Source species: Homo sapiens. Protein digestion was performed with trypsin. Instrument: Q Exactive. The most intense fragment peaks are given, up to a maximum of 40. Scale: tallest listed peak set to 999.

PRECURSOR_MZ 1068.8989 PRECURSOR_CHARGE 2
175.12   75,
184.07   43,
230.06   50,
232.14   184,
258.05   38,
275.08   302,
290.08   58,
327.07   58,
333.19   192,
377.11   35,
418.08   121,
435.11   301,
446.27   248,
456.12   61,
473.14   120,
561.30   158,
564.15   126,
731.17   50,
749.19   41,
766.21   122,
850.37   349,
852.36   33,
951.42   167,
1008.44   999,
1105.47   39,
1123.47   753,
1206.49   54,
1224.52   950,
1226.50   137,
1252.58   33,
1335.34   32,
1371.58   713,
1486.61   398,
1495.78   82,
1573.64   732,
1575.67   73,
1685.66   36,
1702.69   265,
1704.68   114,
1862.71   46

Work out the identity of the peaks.
175.12 is y1 +R, 232.14 is y2 +G, 333.19 is y3 +T, 446.27 is y4 +L, 561.30 is y5 +D, 850.37 is y7 +C(+57.02)E, 951.42 is y8 +T, 1008.44 is y9 +G, 1123.47 is y10 +D, 1224.52 is y11 +T, 1371.58 is y12 +F, 1486.61 is y13 +D, 1573.64 is y14 +S, 1702.69 is y15 +E, 1862.71 is y16 +C(+57.02), 275.08 is b2 +C(+57.02)N, 435.11 is b3 +C(+57.02), 564.15 is b4 +E, 766.21 is b6 +SD, 1206.49 is y11-H2O, 1685.66 is y15-NH3, 258.05 is b2-NH3, 418.08 is b3-NH3, 749.19 is b6-NH3, 290.08 is internal-C(+57.02)E, 377.11 is internal-C(+57.02)ES

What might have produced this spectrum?
#1 C(+57.02)NC(+57.02)ESDFTDGTC(+57.02)EDLTGR [confident, 99%]

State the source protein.
Laminin subunit alpha-5 (LAMA5, O15230), residues 429 to 446.